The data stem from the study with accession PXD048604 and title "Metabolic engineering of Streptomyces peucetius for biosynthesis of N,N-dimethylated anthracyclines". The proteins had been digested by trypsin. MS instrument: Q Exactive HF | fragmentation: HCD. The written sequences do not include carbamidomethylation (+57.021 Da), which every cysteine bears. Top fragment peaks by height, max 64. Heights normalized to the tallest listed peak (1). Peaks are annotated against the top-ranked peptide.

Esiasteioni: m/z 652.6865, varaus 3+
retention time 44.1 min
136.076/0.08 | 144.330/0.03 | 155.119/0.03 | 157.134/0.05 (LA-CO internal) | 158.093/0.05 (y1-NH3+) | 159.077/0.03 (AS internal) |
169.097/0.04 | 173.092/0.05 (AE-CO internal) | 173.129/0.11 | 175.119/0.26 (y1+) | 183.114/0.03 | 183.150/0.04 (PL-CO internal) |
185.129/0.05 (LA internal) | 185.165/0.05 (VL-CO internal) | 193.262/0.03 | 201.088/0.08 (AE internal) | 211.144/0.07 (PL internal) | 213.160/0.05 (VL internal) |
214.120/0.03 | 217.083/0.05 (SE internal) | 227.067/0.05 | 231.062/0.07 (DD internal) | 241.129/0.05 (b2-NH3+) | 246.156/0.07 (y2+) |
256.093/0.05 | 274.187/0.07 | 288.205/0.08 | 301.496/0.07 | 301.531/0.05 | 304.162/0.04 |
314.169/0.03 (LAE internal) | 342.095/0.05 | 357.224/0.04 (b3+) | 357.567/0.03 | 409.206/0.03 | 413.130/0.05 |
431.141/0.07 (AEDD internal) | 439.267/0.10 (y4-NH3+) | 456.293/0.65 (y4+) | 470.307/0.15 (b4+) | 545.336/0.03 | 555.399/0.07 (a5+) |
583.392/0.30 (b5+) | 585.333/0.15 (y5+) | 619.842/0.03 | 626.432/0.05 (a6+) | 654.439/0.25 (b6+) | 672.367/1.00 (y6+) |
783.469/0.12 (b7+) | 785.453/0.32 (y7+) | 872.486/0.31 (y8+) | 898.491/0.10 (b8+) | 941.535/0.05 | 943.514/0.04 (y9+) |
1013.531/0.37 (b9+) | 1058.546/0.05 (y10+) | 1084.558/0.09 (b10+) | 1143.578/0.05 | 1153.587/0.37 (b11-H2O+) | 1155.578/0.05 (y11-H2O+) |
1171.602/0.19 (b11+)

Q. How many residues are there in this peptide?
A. Residues: 18.

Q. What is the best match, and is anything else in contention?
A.
* TRVLLAEDDASISEPLAR [near certain]

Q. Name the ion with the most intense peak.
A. The ion y6+ gives the peak at m/z 672.367; it corresponds to the last 6 residues (SEPLAR), charge 1+.

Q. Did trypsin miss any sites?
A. 1 missed: after R2.

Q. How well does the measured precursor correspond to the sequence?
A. Taking 652.6847 as the calculated m/z, the error equals +2.7 ppm.

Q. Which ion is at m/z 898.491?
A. The identity of the m/z 898.491 peak is b8+: the first 8 residues (TRVLLAED), charge 1+.